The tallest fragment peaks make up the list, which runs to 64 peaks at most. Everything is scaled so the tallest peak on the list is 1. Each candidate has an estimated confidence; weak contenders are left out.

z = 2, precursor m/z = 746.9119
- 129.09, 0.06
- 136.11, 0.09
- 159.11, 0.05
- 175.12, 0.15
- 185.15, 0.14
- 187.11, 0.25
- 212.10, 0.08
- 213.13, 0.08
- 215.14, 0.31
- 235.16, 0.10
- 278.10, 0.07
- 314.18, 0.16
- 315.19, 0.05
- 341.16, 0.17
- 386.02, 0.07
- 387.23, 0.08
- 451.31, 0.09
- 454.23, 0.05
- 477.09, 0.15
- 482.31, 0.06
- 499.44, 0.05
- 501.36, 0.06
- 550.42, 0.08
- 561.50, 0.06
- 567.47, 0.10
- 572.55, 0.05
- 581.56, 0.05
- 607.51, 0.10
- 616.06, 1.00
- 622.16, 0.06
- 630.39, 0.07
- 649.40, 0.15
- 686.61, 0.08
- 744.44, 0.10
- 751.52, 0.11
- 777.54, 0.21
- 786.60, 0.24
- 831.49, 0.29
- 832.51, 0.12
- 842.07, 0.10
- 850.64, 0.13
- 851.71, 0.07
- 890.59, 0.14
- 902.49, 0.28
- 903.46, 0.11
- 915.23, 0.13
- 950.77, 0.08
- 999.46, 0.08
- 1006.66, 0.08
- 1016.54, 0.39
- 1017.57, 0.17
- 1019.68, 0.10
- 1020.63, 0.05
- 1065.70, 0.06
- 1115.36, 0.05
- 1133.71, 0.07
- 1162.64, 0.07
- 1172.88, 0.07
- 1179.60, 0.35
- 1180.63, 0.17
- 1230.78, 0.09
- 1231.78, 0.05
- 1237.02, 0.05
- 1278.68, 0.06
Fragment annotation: {"y1": 175.12, "y3": 451.31, "y4": 550.42, "y5": 649.40, "y6": 777.54, "y7": 890.59, "y8": 1019.68, "y9": 1133.71, "y9²⁺": 567.47, "y10": 1230.78, "y10²⁺": 616.06, "y8-H2O²⁺": 501.36, "a2": 235.16, "immonium Y": 136.11, "y8 iso1": 1020.63, "y10 iso1": 1231.78}
Interpretation: FDPNEIKVVYLR
Estimated probability: 0.99
PTMs: none
Elemental formula: C70H109N17O19
Precursor error: +0.5 ppm
Matched intensity: 31%
Bond coverage: 9 of 11
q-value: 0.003
Species: Homo sapiens
Neutral mass: 1491.809 Da

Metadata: Species of origin: Homo sapiens. Experimental condition: strain: HEK293T; material: cells; extract: GFP-Trap immunoprecipitate, on-bead tryptic digest. For digestion, trypsin was used. Acquired on Orbitrap Fusion with HCD. Fragment m/z values are accurate only to about 0.5.